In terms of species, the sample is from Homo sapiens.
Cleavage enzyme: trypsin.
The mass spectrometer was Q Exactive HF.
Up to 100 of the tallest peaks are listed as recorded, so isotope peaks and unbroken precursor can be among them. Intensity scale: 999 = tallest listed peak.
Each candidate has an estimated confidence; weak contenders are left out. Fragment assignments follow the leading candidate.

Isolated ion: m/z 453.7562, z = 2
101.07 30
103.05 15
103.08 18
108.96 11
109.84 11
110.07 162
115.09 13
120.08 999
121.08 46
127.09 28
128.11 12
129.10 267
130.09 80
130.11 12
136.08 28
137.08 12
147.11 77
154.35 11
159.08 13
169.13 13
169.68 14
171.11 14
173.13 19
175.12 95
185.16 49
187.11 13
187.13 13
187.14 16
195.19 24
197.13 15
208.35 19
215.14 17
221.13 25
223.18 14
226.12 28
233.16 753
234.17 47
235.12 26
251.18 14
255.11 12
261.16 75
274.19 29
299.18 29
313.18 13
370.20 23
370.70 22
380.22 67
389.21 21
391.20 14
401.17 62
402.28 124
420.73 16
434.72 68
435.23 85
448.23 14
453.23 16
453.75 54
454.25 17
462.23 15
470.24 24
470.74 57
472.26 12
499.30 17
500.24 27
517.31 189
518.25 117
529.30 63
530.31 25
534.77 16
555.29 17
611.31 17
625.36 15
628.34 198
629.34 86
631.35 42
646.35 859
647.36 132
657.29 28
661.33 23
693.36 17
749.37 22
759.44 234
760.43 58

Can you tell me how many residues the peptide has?
7 residues long.

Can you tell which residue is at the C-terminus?
Lysine [K].

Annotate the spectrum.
[(147.11, "y1"), (402.28, "y3"), (517.31, "y4"), (646.35, "y5"), (759.44, "y6"), (380.22, "y6^2"), (261.16, "b2"), (661.33, "b5"), (129.10, "y1-H2O"), (130.09, "y1-NH3"), (628.34, "y5-H2O"), (233.16, "a2"), (453.75, "p^2"), (120.08, "imm(F)"), (121.08, "imm(F) isotope"), (130.11, "y1-H2O isotope"), (234.17, "a2 isotope"), (647.36, "y5 isotope")]

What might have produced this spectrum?
FIEDRVK
Probability: 0.90

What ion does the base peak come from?
That peak, m/z 120.08, is imm(F): the immonium ion of phenylalanine.

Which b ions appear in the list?
b2 and b5.

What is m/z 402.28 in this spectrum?
The peak at m/z 402.28 comes from y3, that is, the last 3 residues (RVK), charge 1+.